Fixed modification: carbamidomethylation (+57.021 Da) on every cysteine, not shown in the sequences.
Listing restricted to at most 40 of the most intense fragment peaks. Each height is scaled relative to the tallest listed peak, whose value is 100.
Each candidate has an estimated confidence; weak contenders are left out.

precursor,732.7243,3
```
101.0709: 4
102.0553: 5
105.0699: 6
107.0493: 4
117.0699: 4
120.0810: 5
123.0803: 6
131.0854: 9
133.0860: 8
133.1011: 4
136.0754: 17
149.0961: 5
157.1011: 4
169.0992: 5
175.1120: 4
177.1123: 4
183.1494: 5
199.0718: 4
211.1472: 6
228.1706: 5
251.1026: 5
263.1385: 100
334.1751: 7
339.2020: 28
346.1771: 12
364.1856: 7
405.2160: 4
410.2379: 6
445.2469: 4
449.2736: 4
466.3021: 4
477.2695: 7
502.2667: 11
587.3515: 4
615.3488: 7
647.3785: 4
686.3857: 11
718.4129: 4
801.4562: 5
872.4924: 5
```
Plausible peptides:
#1 YSIIVAATASEAAPLQYLAPF - very likely, 90%
Chemical formula: C104H158N22O30 | Monoisotopic mass: 2195.1514 Da | Error: -0.2 ppm | Backbone bonds with an ion: 7 of 20 | Species: Saccharomyces cerevisiae | Measured neutral mass: 2195.151 Da | Order taken from the database: Y1-S2, V5-A6, T8-L18, P20-F21
Interpreted peaks: y2 = 263.14, internal PLQ = 339.20, imm(Y) = 136.08, b3-H2O = 346.18, internal PLQYLA = 686.39, internal PLQY = 502.27, b3 = 364.19, y3 = 334.18, b4 = 477.27, internal PLQYL = 615.35, internal APLQ = 410.24, b2 = 251.10, b9-H2O = 872.49, b8-H2O = 801.46, imm(E) = 102.06, imm(F) = 120.08, b7 = 718.41, internal YLAP = 445.25, imm(Q) = 101.07, a4 = 449.27, b6 = 647.38

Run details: The sample was taken from Saccharomyces cerevisiae. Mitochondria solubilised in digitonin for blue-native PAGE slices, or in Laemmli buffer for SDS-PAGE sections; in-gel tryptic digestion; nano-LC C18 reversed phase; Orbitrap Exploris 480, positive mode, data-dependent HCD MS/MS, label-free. Experimental condition: material: mitochondria. Enzyme used for proteolysis: trypsin. Analysis was carried out on Orbitrap Exploris 480.